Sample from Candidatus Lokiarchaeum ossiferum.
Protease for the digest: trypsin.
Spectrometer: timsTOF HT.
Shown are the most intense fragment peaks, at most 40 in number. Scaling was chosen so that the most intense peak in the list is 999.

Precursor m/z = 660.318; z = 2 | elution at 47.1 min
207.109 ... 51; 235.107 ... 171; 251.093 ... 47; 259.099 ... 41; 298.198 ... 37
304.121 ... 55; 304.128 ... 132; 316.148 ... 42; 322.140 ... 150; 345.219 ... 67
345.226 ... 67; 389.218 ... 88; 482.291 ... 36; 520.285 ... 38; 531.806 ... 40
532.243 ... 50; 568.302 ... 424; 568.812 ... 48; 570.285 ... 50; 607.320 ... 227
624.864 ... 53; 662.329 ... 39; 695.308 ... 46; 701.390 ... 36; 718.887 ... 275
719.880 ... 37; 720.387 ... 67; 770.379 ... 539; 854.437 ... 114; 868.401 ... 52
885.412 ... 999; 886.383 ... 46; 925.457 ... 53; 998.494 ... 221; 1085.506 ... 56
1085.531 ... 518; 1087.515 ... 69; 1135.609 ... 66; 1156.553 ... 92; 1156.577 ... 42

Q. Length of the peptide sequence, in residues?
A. A total of 11 residues.

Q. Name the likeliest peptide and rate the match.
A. YASIDYFDGIR
Reliability: secure, 99%

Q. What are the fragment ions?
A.
- 345.23: y3
- 607.32: y5
- 770.38: y6
- 885.41: y7
- 998.49: y8
- 1085.53: y9
- 1156.55: y10
- 235.11: b2
- 322.14: b3
- 304.13: b3-H2O
- 532.24: b5-H2O
- 695.31: b6-H2O
- 316.15: int SID

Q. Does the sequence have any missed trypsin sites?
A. None present.